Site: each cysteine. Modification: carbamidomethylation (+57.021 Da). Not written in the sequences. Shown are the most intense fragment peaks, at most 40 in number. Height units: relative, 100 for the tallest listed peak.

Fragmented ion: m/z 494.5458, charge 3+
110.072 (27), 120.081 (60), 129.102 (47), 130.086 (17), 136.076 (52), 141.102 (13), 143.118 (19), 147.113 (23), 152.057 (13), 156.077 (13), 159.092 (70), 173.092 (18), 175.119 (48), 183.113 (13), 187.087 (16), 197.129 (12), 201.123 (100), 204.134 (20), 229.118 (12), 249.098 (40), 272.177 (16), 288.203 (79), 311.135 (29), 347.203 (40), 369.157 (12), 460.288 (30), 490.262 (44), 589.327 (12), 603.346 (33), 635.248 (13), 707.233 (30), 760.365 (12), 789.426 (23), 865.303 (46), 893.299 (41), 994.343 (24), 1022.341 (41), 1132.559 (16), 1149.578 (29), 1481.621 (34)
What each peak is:
- 175.119: y1
- 347.203: y3
- 460.288: y4
- 589.327: y5
- 707.233: b5
- 893.299: b7
- 1022.341: b8
- 865.303: a7
- 994.343: a8
- 1481.621: prec
- 136.076: immonium Y
Top candidate: NYLYDGEEIATR and a calcium ion in place of two protons (+37.947 Da), position not fixed by the fragments
Estimated probability: 40%
Competing matches: none in contention
Neutral mass: 1480.616 Da

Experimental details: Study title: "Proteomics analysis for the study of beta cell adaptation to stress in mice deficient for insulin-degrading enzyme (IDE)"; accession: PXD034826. Source organism: Mus musculus. Experimental condition: strain: NOD; material: pancreatic islets. Enzyme used for proteolysis: trypsin. Data were collected on timsTOF. Peaks come from MaxQuant's processed lists, in which most multiply charged fragments are given as 1+.